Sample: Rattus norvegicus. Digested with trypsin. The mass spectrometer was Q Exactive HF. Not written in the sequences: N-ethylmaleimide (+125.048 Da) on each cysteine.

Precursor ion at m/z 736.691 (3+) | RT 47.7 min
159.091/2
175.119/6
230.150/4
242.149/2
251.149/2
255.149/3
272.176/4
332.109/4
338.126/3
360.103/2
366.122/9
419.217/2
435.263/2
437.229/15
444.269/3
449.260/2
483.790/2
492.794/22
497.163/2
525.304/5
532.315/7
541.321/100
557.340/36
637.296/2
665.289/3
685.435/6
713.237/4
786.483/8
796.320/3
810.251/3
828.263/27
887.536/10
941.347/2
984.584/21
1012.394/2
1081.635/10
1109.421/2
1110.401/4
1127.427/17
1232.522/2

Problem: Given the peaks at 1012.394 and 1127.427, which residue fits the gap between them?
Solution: The separation is 115.033, consistent with aspartate (D) at residue mass 115.027.

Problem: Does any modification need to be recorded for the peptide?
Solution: None to report.

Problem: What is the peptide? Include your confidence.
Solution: WLHCMTDDPPTTKPLTAR
Match probability: 0.99

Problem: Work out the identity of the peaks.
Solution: 159.091 (imm. W) | 175.119 (y1+) | 230.150 (int TK) | 251.149 (int LH) | 272.176 (a2+) | 332.109 (int TDD) | 338.126 (int HC-CO) | 360.103 (int CM) | 366.122 (int HC) | 419.217 (b3-H2O+) | 435.263 (y8-H2O++) | 437.229 (b3+) | 444.269 (y8++) | 483.790 (y9-H2O++) | 492.794 (y9++) | 497.163 (int HCM) | 525.304 (int PPTTK) | 532.315 (y10-H2O++) | 541.321 (y10++) | 557.340 (y5+) | 665.289 (b4+) | 685.435 (y6+) | 786.483 (y7+) | 796.320 (b5+) | 887.536 (y8+) | 984.584 (y9+) | 1012.394 (b7+) | 1081.635 (y10+) | 1109.421 (b8-H2O+) | 1127.427 (b8+)